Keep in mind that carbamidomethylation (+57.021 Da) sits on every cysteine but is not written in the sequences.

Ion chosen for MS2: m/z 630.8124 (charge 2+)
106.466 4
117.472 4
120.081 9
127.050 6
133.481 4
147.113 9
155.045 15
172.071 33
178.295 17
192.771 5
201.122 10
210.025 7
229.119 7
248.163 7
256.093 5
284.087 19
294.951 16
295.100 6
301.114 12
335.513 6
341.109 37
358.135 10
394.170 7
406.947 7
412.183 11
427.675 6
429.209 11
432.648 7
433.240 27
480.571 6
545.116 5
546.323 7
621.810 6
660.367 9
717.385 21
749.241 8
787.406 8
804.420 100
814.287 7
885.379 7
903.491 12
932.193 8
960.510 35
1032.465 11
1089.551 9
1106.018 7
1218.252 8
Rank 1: GNEGVSGNIGQTK
Conf.: 0.99
Modifications: none
Chemical formula: C50H85N17O21
Calculated monoisotopic mass: 1259.6106 Da
Mass error: -0.3 ppm
Matched intensity: 62%
Bond coverage: 10 of 12
Order not shown by the fragments: G1-N2, G10-Q11
Fragment annotation: [(147.113, "y1"), (155.045, "b2-NH3"), (172.071, "b2"), (248.163, "y2"), (284.087, "b3-NH3"), (301.114, "b3"), (341.109, "b4-NH3"), (358.135, "b4"), (433.240, "y4"), (546.323, "y5"), (621.810, "prec-H2O^2"), (660.367, "y6"), (717.385, "y7"), (804.420, "y8"), (903.491, "y9"), (960.510, "y10"), (1089.551, "y11")]

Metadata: The digestion used trypsin. Data were collected on Orbitrap Fusion Lumos.